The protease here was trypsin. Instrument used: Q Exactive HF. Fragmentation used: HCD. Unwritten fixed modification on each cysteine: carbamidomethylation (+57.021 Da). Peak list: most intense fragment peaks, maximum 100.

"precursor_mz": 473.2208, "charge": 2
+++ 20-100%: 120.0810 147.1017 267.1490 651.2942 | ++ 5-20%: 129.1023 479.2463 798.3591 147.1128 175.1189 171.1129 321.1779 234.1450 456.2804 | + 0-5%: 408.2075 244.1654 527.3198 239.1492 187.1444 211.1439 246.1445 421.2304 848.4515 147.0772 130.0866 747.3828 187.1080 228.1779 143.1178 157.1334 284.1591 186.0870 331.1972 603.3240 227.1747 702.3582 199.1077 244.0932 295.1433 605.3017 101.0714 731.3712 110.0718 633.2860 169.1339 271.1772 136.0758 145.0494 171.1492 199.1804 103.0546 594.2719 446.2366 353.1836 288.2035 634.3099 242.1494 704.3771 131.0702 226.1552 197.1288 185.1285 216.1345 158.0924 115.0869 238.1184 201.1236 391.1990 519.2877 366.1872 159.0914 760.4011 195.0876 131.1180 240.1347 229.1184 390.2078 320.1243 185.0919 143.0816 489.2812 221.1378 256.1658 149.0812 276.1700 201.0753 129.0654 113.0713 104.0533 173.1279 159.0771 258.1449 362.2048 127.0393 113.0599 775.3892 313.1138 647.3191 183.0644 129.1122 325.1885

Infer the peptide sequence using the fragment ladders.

The precursor ion at m/z 473.2208 carries charge 2+, so its neutral mass is 944.427 Da.

Here is the y series, read from the C-terminus and starting from water plus a proton (19.018):
y1 147.1128: +128.0950 = K
y2 234.1450: +87.0322 = S
y3 321.1779: +87.0329 = S
y4 408.2075: +87.0296 = S
y5 479.2463: +71.0388 = A
y6 594.2719: +115.0256 = D
y7 651.2942: +57.0223 = G
y8 798.3591: +147.0649 = F
The whole peptide (MH+) lies 147.08 above the last y ion, matching F

FFGDASSSK is the matched peptide, and its calculated mass is 944.424 Da.

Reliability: 0.99
Ion assignments: Imm-F at 120.0810, y1-H2O at 129.1023, y1-NH3 at 130.0866, y1 at 147.1128, AS internal at 159.0771, y2-H2O at 216.1345, y2 at 234.1450, GDA internal at 244.0932, a2 at 267.1490, b2 at 295.1433, FGD internal at 320.1243, y3 at 321.1779, y4 at 408.2075, y5 at 479.2463, y6 at 594.2719, y7-H2O at 633.2860, y7 at 651.2942, y8 at 798.3591